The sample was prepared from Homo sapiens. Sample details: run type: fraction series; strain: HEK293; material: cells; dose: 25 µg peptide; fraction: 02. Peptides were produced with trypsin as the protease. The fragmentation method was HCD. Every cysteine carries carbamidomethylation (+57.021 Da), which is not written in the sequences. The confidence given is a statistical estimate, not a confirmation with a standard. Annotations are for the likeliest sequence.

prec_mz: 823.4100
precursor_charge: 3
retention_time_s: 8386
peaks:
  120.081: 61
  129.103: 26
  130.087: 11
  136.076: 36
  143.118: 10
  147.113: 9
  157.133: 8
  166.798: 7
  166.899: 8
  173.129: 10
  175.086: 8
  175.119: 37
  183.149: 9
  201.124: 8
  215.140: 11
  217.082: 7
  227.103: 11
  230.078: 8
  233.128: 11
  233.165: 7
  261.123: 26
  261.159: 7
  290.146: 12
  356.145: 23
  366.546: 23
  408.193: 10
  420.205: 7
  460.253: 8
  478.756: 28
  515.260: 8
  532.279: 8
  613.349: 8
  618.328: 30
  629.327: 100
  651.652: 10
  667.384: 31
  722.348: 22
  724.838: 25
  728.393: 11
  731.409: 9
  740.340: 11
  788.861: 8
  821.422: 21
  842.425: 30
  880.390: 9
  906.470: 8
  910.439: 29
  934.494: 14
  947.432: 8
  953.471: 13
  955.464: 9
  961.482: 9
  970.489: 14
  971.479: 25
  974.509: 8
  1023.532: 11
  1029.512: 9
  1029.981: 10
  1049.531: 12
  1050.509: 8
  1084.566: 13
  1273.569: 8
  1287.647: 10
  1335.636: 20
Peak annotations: [(175.12, "y1+ +R"), (290.15, "y2+ +D"), (532.28, "y4+ +LE"), (629.33, "y5+ +P"), (728.39, "y6+ +V"), (842.43, "y7+ +N"), (971.48, "y8+ +Q(+0.98)"), (1084.57, "y9+ +I"), (261.12, "b2+ +PY"), (408.19, "b3+ +F"), (618.33, "b5+ +PI"), (953.47, "y8-H2O+"), (955.46, "b8-H2O+"), (233.13, "a2+"), (227.10, "internal PE"), (233.17, "internal FI-CO"), (261.16, "internal FI"), (356.15, "internal PEE"), (120.08, "immonium F"), (136.08, "immonium Y")]
Best candidate: PYFPIPEEYTFIQ(+0.98)NVPLEDR, 95%
Molecular formula: C117H166N24O35
Precursor error: +5.4 ppm
Intensity explained: 47%
Cleavages seen: 11 of 19
Protein's organism: Homo sapiens
Neutral mass: 2467.208 Da
Order not shown by the fragments: P1-Y2, P4-I5, P6-F11, L17-E18